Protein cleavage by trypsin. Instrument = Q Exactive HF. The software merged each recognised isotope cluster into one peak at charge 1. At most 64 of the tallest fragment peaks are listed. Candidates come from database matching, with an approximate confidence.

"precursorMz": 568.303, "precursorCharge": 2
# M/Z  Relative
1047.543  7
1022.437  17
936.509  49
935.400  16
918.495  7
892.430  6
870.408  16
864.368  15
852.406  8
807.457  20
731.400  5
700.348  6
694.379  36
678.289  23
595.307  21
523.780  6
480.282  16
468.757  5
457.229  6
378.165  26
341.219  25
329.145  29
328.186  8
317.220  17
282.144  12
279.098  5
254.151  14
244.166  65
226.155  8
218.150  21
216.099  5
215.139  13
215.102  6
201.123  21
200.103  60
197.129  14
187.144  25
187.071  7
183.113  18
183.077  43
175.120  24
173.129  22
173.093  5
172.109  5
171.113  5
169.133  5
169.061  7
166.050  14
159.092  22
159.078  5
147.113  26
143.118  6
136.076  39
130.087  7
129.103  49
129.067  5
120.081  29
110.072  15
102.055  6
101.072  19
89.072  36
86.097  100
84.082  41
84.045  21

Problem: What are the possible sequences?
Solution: AQEIVDYVAK [99%]

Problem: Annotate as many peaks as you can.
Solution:
147.113: y1
218.150: y2
317.220: y3
480.282: y4
595.307: y5
694.379: y6
807.457: y7
936.509: y8
468.757: y8++
200.103: b2
329.145: b3
129.103: y1-H2O
130.087: y1-NH3
201.123: y2-NH3
918.495: y8-H2O
1047.543: y9-NH3
523.780: y9-H2O++
183.077: b2-NH3
172.109: a2
143.118: VA-CO internal
171.113: VA internal
215.102: VD internal
279.098: DY internal
328.186: IVD internal
378.165: VDY internal
457.229: EIVD internal
84.045: immonium E-H2O
84.082: immonium K-NH3
86.097: immonium L/I
101.072: immonium Q
102.055: immonium E
136.076: immonium Y

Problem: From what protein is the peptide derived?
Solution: Phenylacetyl-CoA ligase (SMACR_04571, A0A8S9A748), residues 500 to 509.

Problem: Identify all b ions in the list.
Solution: b2 and b3.

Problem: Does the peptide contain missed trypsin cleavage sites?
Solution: Zero.